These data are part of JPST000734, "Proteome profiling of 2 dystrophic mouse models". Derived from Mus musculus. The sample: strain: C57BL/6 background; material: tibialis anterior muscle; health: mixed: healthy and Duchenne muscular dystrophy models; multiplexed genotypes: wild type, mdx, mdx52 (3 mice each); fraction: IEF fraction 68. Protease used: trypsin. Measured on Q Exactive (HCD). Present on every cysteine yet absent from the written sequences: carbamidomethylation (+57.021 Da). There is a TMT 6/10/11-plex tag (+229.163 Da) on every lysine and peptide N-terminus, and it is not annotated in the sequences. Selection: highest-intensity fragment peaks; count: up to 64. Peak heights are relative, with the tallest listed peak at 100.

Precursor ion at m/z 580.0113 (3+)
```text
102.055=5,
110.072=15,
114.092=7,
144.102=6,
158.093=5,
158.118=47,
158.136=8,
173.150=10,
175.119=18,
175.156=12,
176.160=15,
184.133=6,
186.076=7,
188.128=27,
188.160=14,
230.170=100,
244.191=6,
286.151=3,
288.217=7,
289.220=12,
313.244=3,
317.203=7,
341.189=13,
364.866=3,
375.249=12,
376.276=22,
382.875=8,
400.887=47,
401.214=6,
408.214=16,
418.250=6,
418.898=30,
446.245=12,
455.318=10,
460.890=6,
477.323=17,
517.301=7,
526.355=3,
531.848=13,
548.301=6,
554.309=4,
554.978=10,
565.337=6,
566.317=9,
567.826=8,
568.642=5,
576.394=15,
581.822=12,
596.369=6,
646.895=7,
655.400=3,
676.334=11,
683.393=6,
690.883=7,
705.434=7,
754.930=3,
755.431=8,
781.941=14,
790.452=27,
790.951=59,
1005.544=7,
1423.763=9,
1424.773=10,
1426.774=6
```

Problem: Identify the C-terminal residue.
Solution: Lysine, i.e. K.

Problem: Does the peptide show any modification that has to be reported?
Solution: No modifications to list.

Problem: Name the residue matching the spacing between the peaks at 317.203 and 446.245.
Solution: Peak-to-peak difference 129.042; matches glutamate (E), residue mass 129.043.

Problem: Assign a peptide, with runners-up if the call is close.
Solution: SETEKEVTK [near certain]

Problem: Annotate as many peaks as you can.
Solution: E immonium 102.055, tag ion 230.170, b1 317.203, y1 376.276, a2 418.250, b2 446.245, y2 477.323, b5^2+ 517.301, y5^2+ 531.848, y3 576.394, b6^2+ 581.822, y6^2+ 596.369, y7^2+ 646.895, b4 676.334, y4 705.434

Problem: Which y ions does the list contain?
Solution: y1, y2, y3, y4, y5, y6 and y7.

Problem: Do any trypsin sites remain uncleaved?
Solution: Total missed: 1 (after K5).